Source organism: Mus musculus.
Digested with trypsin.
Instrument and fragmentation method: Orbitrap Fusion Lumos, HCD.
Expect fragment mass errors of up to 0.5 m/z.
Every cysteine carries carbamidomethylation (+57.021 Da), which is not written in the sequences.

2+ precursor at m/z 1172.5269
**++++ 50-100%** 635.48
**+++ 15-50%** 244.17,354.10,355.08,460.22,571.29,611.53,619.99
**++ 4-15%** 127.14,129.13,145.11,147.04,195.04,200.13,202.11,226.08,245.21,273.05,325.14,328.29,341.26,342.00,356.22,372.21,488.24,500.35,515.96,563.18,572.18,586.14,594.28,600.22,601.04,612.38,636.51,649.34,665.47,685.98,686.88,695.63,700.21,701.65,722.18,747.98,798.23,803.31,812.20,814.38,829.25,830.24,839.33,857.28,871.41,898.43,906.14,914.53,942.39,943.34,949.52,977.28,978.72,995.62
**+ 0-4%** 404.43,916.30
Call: NSASSCDQEHQSALEEAKQPK
Confidence: 0.99
Mods: only the fixed ones
Monoisotopic mass: 2343.0397 Da
Precursor mass error: -0.2 ppm
Share of listed intensity explained: 35%
Residues whose order the peaks leave open: N1-S2, S4-D7, Q8-A13
Ion assignments: y1 +K = 147.04 | y2 +P = 244.17 | y3 +Q = 372.21 | y4 +K = 500.35 | y5 +A = 571.29 | y6 +E = 700.21 | y7 +E = 829.25 | y8 +L = 942.39 | b2 +NS = 202.11 | b3 +A = 273.05 | b7 = 722.18 | y1-H2O = 129.13 | y2-H2O = 226.08 | y3-H2O = 354.10 | y3-NH3 = 355.08 | b4-H2O = 342.00 | y3-NH3 M+1 = 356.22 | y5 M+1 = 572.18 | y7 M+1 = 830.24 | y8 M+1 = 943.34